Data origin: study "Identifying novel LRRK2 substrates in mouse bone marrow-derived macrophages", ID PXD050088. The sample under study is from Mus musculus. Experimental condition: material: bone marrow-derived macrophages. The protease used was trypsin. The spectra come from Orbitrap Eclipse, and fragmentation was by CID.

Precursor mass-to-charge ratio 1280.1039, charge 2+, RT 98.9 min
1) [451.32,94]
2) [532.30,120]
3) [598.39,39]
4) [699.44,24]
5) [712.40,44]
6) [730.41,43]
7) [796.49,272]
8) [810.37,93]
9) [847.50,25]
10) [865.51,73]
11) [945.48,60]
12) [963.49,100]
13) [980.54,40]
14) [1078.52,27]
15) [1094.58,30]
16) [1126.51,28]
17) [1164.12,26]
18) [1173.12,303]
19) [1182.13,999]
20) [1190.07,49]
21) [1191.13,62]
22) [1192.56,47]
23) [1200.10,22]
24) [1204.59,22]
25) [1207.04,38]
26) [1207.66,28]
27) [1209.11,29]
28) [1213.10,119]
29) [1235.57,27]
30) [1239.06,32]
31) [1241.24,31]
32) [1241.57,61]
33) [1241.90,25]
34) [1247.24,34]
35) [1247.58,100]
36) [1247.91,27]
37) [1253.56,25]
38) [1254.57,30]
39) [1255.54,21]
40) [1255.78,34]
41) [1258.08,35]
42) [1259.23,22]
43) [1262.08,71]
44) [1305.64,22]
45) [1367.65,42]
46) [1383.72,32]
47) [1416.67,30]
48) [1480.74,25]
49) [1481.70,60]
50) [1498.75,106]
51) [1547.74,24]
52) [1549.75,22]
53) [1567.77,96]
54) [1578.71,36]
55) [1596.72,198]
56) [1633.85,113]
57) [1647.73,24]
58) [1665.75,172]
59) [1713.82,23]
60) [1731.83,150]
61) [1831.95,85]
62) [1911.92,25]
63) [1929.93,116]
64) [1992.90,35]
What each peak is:
  451.32 y(1)
  598.39 y(2)
  699.44 y(3)
  796.49 y(4)
  963.49 y(5)
  1078.52 y(6)
  1192.56 y(7)
  1305.64 y(8)
  1547.74 y(10)
  1731.83 y(12)
  1929.93 y(14)
  1126.51 b(8)
  1254.57 b(9)
  1367.65 b(10)
  1481.70 b(11)
  1596.72 b(12)
  865.51 y(5)-98
  945.48 y(5)-18
  980.54 y(6)-98
  1094.58 y(7)-98
  1207.66 y(8)-98
  1416.67 y(9)-17
  1633.85 y(12)-98
  1713.82 y(12)-18
  1831.95 y(14)-98
  1911.92 y(14)-18
  532.30 b(3)-98
  730.41 b(5)-98
  810.37 b(5)-18
  1383.72 b(11)-98
  1498.75 b(12)-98
  1578.71 b(12)-18
  1665.75 b(13)-98
Sequence: [+304.2071]-TGS[+79.9663]PTPSNQLNDS[+79.9663]PTFK[+304.2071]
How sure: 80%
Other contenders: [+304.2071]-T[+79.9663]GSPTPSNQLNDS[+79.9663]PTFK[+304.2071] (20%)
The peaks do not settle the modification site.
Protein match: Histone-lysine N-methyltransferase SETD2 (Setd2, E9Q5F9)
Location: 612-628